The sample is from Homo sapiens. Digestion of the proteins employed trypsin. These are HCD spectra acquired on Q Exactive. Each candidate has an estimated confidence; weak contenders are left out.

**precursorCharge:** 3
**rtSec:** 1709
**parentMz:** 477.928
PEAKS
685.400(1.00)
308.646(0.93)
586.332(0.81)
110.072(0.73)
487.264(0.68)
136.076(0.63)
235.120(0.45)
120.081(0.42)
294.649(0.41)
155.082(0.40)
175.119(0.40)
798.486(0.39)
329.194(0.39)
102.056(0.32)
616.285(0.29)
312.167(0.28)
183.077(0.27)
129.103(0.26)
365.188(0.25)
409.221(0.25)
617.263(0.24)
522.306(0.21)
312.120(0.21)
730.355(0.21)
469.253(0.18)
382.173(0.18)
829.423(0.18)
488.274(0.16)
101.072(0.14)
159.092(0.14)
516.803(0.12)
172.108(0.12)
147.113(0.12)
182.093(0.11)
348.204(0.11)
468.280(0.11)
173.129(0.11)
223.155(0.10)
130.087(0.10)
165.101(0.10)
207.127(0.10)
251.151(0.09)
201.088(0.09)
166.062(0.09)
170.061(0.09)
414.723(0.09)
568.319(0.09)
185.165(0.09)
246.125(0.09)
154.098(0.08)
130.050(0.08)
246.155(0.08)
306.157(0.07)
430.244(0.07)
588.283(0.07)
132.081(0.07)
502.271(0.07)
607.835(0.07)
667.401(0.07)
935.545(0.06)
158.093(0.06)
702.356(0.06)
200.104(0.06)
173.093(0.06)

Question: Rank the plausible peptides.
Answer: QAEAPHIVVGTPGR - 0.99

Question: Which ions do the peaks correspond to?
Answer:
| m/z | ion |
|---|---|
| 101.072 | a1 |
| 102.056 | immonium E |
| 110.072 | immonium H |
| 155.082 | int(PG) |
| 158.093 | y1-NH3 |
| 165.101 | y3(2+) |
| 172.108 | a2 |
| 173.093 | int(AE-CO) |
| 175.119 | y1 |
| 182.093 | b2-H2O |
| 183.077 | b2-NH3 |
| 200.104 | b2 |
| 201.088 | int(AE) |
| 223.155 | int(HI-CO) |
| 235.120 | int(PH) |
| 251.151 | int(HI) |
| 306.157 | int(APH) |
| 308.646 | b6-H2O(2+) |
| 312.120 | b3-NH3 |
| 312.167 | y3-NH3 |
| 329.194 | y3 |
| 348.204 | int(PHI) |
| 365.188 | b7-H2O(2+) |
| 382.173 | b4-H2O |
| 414.723 | b8-H2O(2+) |
| 430.244 | y4 |
| 468.280 | y9(2+) |
| 469.253 | y5-H2O |
| 487.264 | y5 |
| 516.803 | y10(2+) |
| 568.319 | y6-H2O |
| 586.332 | y6 |
| 607.835 | y12-H2O(2+) |
| 616.285 | b6-H2O |
| 685.400 | y7 |
| 730.355 | b7-NH3 |
| 798.486 | y8 |
| 829.423 | b8-NH3 |
| 935.545 | y9 |